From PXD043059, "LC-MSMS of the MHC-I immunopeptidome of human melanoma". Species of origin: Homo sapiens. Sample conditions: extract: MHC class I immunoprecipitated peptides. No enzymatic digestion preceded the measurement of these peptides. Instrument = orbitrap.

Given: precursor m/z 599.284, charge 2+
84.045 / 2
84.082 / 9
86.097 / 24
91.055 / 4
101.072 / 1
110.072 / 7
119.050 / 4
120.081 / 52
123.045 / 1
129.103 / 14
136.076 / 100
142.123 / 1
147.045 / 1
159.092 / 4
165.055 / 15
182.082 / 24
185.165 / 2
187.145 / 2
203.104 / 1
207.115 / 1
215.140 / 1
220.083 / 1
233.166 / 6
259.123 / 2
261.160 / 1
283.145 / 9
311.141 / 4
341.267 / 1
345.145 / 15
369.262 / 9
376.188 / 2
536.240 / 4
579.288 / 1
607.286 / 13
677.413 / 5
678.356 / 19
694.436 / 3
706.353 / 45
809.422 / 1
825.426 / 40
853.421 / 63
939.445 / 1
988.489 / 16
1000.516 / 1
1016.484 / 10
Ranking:
1. RYSEAVFYY - 0.99
Modifications: none
Molecular formula: C58H76N12O16
Share of listed intensity explained: 76%
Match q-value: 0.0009
From protein: Calpain-7 (CAPN7, Q9Y6W3)
Protein positions: 25-33
Fragment ions: 182.082 [y1], 345.145 [y2], 607.286 [b5], 706.353 [b6], 853.421 [b7], 1016.484 [b8], 579.288 [a5], 678.356 [a6], 825.426 [a7], 988.489 [a8], 283.145 [internal FY-CO], 311.141 [internal FY], 84.045 [immonium E-H2O], 120.081 [immonium F], 136.076 [immonium Y]